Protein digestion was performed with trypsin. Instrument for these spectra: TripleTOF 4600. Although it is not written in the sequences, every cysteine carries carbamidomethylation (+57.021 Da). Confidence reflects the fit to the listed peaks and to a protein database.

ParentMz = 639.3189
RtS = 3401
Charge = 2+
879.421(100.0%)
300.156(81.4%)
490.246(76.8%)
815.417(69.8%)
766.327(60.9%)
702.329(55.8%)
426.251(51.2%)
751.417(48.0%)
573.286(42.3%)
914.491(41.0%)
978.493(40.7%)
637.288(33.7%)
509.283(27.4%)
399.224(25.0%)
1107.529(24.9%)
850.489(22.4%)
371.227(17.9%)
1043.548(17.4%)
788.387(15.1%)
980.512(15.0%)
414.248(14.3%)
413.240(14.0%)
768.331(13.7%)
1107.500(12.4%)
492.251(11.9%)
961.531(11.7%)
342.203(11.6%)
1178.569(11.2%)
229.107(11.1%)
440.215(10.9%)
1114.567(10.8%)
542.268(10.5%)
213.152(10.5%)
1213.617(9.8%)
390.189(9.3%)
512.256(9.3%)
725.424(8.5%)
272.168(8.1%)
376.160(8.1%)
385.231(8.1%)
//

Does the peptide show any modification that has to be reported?
Yes. Mods: oxidation on M7 and oxidation on M10.

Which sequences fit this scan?
VAEVLEM(ox)PAM(ox)R (confidence 99%)

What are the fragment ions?
y7 879.42; b3 300.16; y4 490.25; y7-CH4SO 815.42; y6 766.33; y6-CH4SO 702.33; y4-CH4SO 426.25; y5-CH4SO 573.29; y8-CH4SO 914.49; y8 978.49; y5 637.29; b4 399.22; y9 1107.53; b7 788.39; y10 1178.57; y7²⁺ 440.22; y10-CH4SO 1114.57; a3 272.17; y3-NH3 376.16

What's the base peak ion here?
m/z 879.421, ion y7, the last 7 residues (LEMPAMR), charge 1+.

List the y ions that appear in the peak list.
y4, y5, y6, y7, y8, y9 and y10.

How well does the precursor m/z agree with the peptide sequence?
Error +6.0 ppm vs. calculated m/z 639.3150.